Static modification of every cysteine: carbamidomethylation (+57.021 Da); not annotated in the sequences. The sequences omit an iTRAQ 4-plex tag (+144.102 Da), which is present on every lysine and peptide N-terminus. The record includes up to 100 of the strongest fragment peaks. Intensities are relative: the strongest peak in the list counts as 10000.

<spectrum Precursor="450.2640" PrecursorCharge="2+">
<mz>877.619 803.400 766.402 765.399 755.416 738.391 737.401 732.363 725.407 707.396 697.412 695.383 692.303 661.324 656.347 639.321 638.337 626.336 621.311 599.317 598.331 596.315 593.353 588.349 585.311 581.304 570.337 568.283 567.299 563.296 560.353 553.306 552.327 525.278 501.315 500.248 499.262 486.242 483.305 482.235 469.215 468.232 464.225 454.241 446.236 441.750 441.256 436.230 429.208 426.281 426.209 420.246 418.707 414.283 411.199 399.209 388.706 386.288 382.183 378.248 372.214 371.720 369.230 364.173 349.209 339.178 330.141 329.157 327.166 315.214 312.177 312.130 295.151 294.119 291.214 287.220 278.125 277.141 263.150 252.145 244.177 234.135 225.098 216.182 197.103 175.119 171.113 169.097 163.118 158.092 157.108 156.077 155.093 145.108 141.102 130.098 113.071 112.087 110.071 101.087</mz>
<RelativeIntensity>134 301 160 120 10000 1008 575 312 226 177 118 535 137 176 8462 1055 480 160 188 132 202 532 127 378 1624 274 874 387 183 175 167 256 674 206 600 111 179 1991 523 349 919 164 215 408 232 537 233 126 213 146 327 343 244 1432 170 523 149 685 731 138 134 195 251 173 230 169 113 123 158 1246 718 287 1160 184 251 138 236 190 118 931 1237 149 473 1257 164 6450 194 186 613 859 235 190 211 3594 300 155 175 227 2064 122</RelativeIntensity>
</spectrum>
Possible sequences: {"VAVSSHR": 0.99}
PTMs: only the fixed ones
Chemical formula: C35[13C]3H66N13[15N]O11
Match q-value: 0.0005
Protein's organism: Mus musculus
Precursor neutral mass: 898.513 Da
Residues whose order the peaks leave open: none
Ion assignments: 110.07 Imm-H | 112.09 Imm-R-NH3 | 145.11 cleaved tag | 157.11 y1-H2O | 158.09 y1-NH3 | 171.11 AV internal | 175.12 y1 | 197.10 SH-CO internal | 216.18 a1 | 225.10 SH internal | 244.18 b1 | 287.22 a2 | 294.12 SSH-H2O internal | 295.15 y2-NH3 | 312.13 SSH internal | 312.18 y2 | 315.21 b2 | 382.18 y3-NH3 | 386.29 a3 | 399.21 y3 | 411.20 VSSH internal | 414.28 b3 | 441.26 parent-H2O++ | 441.75 parent-NH3++ | 468.23 y4-H2O | 469.22 y4-NH3 | 483.31 b4-H2O | 486.24 y4 | 501.32 b4 | 560.35 a5 | 567.30 y5-H2O | 568.28 y5-NH3 | 570.34 b5-H2O | 585.31 y5 | 588.35 b5 | 638.34 y6-H2O | 639.32 y6-NH3 | 656.35 y6 | 697.41 a6 | 707.40 b6-H2O | 725.41 b6

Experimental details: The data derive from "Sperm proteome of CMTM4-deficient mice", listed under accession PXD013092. Sample from Mus musculus. The proteins were cleaved with trypsin. MS instrument: Q Exactive.